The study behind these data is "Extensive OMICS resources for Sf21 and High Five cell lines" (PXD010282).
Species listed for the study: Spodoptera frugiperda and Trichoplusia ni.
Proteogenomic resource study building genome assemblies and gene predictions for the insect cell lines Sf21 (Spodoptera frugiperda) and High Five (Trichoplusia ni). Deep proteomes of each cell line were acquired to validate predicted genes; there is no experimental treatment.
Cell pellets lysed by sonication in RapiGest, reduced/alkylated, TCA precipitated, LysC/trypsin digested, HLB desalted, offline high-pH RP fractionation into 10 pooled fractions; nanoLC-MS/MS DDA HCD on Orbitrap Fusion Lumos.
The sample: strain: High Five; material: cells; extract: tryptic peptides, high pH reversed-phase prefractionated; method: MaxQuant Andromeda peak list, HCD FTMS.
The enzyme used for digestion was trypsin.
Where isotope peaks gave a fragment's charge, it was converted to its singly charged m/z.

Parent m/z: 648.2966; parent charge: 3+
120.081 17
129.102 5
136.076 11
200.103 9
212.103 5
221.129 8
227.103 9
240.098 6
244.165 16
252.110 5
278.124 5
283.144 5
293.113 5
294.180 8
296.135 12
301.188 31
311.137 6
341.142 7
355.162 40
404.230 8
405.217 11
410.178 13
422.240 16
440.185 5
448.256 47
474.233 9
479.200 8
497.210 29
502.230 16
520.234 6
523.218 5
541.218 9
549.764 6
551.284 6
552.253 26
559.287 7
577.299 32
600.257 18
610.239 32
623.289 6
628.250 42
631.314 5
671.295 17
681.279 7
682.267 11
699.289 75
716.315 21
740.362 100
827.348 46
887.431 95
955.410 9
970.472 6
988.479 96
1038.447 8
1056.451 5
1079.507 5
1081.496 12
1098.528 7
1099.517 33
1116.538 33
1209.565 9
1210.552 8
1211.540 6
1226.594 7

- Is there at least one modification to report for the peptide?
  No modifications to list.

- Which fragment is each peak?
  740.362  y6+
988.479  y8+
887.431  y7+
699.289  b7+
448.256  y4+
827.348  b8+
628.250  b6+
1099.517  y9-NH3+
1116.538  y9+
577.299  y5+
610.239  b6-H2O+
301.188  y3+
497.210  b5+
600.257  a6+
671.295  a7+
120.081  immonium F
244.165  y2+
410.178  b4+
296.135  b3+
136.076  immonium Y
682.267  b7-NH3+
955.410  b9+
200.103  int AQ
1038.447  b10-H2O+
479.200  b5-H2O+
1098.528  y9-H2O+
681.279  b7-H2O+
559.287  y5-H2O+
1226.594  y10-H2O+
341.142  b7-H2O++
549.764  y9-H2O++
970.472  y8-H2O+
311.137  int FY
278.124  b3-H2O+
440.185  int FYE
283.144  int FY-CO
1056.451  b10+
252.110  int HN
293.113  int YE
129.102  y1-H2O+

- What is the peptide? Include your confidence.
  SAHNSMAQQTFYEFGPK [99%]

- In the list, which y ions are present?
  y2, y3, y4, y5, y6, y7, y8 and y9.

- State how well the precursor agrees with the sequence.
  Referenced to the computed m/z of 648.2966, the error is 0.0 ppm.

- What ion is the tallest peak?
  Ion: y6+. m/z: 740.362. Corresponds to the last 6 residues (YEFGPK), charge 1+.